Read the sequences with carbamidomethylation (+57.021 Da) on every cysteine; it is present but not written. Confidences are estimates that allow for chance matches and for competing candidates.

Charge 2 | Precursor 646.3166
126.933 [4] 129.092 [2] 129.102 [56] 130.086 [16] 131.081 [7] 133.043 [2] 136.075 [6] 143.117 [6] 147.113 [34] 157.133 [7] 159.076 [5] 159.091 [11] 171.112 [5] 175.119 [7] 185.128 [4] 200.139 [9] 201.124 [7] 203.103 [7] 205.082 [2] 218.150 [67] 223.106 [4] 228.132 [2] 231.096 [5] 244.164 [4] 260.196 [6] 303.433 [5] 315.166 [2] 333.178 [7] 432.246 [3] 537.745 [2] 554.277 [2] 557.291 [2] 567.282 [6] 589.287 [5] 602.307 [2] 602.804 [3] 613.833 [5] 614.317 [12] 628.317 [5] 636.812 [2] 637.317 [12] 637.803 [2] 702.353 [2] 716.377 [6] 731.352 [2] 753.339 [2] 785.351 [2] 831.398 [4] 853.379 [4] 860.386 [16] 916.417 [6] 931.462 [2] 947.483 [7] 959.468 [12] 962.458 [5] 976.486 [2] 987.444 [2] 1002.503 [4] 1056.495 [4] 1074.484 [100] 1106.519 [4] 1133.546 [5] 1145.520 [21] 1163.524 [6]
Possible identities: {"SAWTREEVDAK": 0.99}
Modifications: none
Theoretical neutral mass: 1290.6204 Da
Error: -1.4 ppm
Share of listed intensity explained: 73%
Bonds covered: 9 of 10
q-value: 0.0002
From protein: Glutamate dehydrogenase (gdhA, A0A2B4SR64)
Location: 392-402
Order taken from the database: T4-R5
Peak identities: y1-H2O (129.102), y1-NH3 (130.086), a2 (131.081), y1 (147.113), b2 (159.076), imm. W (159.091), y2-H2O (200.139), y2-NH3 (201.124), y2 (218.150), y3-H2O (315.166), y3 (333.178), y4 (432.246), b9²⁺ (537.745), y9²⁺ (567.282), b5 (602.307), y10²⁺ (602.804), precursor-H2O²⁺ (637.317), precursor-NH3²⁺ (637.803), b6 (731.352), b7 (860.386), a8 (931.462), y8 (947.483), b8 (959.468), b9-H2O (1056.495), b9 (1074.484), y9 (1133.546), b10 (1145.520)

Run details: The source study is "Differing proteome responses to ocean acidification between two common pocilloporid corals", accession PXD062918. Material from Stylophora pistillata was analysed. Tissue lysed in 5% SDS buffer with grinding and sonication, reduced (DTT), alkylated (IAA), ethanol-precipitated, digested with trypsin, C18 SPE desalted; label-free LC-MS/MS on Q Exactive HF (P. damicornis) and Orbitrap Fusion Lumos. Sample details: material: whole body tissue; treatment: seawater pCO2 ~940 ppm; time: 62 days; medium: seawater at 28 C; method: Q Exactive HF, label-free. The protease here was trypsin. The experiment used HCD for fragmentation.